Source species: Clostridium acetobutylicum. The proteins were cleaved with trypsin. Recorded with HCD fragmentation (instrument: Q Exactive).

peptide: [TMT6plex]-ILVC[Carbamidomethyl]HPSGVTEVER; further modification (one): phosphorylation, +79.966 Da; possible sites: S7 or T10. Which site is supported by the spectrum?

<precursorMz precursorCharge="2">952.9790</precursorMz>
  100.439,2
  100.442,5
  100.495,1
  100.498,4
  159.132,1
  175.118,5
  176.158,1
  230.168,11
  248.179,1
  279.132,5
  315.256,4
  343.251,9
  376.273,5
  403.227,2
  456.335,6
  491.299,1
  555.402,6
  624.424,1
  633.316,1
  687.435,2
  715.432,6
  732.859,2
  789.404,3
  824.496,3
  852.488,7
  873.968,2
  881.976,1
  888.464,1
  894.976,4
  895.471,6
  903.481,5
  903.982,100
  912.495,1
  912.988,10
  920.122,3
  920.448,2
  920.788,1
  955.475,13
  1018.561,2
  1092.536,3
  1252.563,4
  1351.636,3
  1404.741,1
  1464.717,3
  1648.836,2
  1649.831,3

y5 at 633.316 and y7 at 789.404: consistent with S7, not with T10. S7 is the site: [TMT6plex]-ILVC[Carbamidomethyl]HPS[Phospho]GVTEVER.

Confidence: 0.99
Interpreted peaks: {"175.12": "y1", "403.23": "y3", "633.32": "y5", "789.40": "y7", "343.25": "b1", "456.34": "b2", "555.40": "b3", "715.43": "b4", "852.49": "b5", "955.48": "y9-H3PO4", "1092.54": "y10-H3PO4", "1252.56": "y11-H3PO4", "1351.64": "y12-H3PO4", "1464.72": "y13-H3PO4", "732.86": "y13-H3PO4++", "1018.56": "b7-H3PO4", "1404.74": "b11-H3PO4", "315.26": "a1", "687.44": "a4", "824.50": "a5", "903.98": "precursor-H3PO4++", "230.17": "whole tag"}